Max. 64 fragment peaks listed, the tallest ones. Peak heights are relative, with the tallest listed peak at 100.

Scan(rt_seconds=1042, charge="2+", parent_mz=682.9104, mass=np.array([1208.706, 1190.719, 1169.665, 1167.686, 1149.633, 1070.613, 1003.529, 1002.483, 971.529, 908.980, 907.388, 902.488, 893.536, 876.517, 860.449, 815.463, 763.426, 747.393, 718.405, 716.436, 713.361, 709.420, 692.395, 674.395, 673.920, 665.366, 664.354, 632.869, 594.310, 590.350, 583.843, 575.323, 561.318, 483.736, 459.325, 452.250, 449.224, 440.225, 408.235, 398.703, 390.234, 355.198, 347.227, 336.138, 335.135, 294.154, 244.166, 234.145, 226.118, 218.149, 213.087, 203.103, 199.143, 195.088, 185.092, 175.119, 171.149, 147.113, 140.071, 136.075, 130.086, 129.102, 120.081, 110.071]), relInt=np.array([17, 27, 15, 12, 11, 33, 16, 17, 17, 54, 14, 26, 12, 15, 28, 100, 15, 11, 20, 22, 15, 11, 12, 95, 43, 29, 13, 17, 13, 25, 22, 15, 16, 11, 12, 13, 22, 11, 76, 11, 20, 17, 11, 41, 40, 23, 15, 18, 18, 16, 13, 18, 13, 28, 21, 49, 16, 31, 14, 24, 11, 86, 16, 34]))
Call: VVSSVLAHAGLRR
Est. probability: 90%
Next best: n/a
Modifications: none
Chemical formula: C59H105N21O16
Theoretical neutral mass: 1363.8048 Da
Intensity explained: 24%
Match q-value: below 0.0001
Protein match: MotA/TolQ/ExbB proton channel (Amuc_0287, B2UMS3)
Position in protein: 73-85
Identified fragments:
- 110.071: immonium H
- 171.149: a2+
- 175.119: y1+
- 199.143: b2+
- 355.198: b4-H2O+
- 452.250: b10-H2O++
- 575.323: y11-NH3++
- 583.843: y11++
- 674.395: precursor-NH3++
- 692.395: y6-NH3+
- 709.420: y6+
- 763.426: y7-NH3+
- 876.517: y8-NH3+
- 893.536: y8+
- 1149.633: y11-NH3+
- 1190.719: b12+

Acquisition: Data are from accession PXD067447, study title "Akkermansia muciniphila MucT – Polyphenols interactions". Organism of origin: Akkermansia muciniphila ATCC BAA-835. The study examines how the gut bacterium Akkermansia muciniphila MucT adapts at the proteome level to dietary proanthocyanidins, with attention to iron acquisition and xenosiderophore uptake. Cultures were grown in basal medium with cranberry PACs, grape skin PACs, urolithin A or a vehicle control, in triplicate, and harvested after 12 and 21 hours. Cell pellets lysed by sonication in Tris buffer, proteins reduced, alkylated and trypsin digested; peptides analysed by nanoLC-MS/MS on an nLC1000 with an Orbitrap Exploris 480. The sample: strain: MucT (ATCC BAA-835); material: cells; medium: basal medium; treatment: vehicle control; time: 21 h. The sample was digested using trypsin. Fragmentation was carried out by HCD, with Orbitrap Exploris 480 as the instrument.